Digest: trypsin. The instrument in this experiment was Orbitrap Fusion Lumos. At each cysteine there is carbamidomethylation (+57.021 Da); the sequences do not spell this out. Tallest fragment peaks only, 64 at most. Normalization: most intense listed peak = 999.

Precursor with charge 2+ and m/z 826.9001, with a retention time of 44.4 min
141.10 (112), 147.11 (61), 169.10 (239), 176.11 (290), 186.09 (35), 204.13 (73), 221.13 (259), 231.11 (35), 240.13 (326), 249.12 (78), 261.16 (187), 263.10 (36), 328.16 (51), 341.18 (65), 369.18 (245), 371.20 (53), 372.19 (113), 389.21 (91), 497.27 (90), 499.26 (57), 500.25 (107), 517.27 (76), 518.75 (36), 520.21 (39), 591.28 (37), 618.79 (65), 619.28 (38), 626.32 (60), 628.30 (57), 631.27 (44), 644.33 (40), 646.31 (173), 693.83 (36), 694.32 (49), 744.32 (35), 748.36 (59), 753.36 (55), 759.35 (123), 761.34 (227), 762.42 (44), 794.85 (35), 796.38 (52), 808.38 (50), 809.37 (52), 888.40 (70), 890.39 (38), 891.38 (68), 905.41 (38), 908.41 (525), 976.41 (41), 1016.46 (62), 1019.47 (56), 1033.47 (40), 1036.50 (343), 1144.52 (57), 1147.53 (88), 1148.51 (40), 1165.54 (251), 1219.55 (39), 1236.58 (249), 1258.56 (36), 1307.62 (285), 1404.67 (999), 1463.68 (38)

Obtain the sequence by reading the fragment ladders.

At charge 2+, a precursor m/z of 826.9001 gives a neutral mass of 1651.786 Da.

y ladder (C-terminus first), start = water + proton (19.018):
y1 147.11: +128.09 = K
y2 204.13: +57.02 = G
y3 261.16: +57.03 = G
y4 389.21: +128.05 = Q
y5 517.27: +128.06 = Q
y6 646.31: +129.04 = E
y7 761.34: +115.03 = D
y8 908.41: +147.07 = F
y9 1036.50: +128.09 = K
y10 1165.54: +129.04 = E
y11 1236.58: +71.04 = A
y12 1307.62: +71.04 = A
y13 1404.67: +97.05 = P
Delta (MH+ - last y): 248.12 = possibly F + T

The steps fix [248.12 Da]PAAEKFDEQQGGK, where a mass stands for residues that they leave open.

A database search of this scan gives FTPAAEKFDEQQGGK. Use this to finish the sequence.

Gap 248.12 -> FT (248.116)
Whole peptide: calculated 1651.784 Da, measured 1651.786.

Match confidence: 99%
Peaks accounted for:
141.10,internal-PA-CO
147.11,y1
169.10,internal-PA
204.13,y2
221.13,a2
231.11,b2-H2O
240.13,internal-PAA
249.12,b2
261.16,y3
263.10,internal-FD
328.16,b3-H2O
341.18,internal-TPAA
369.18,internal-PAAE
371.20,y4-H2O
372.19,y4-NH3
389.21,y4
497.27,internal-PAAEK
500.25,y5-NH3
517.27,y5
518.75,y9^2+
618.79,y11^2+
628.30,y6-H2O
646.31,y6
693.83,y13-H2O^2+
694.32,y13-NH3^2+
744.32,y7-NH3
753.36,y14^2+
761.34,y7
890.39,y8-H2O
891.38,y8-NH3
908.41,y8
1019.47,y9-NH3
1036.50,y9
1147.53,y10-H2O
1148.51,y10-NH3
1165.54,y10
1219.55,y11-NH3
1236.58,y11
1307.62,y12
1404.67,y13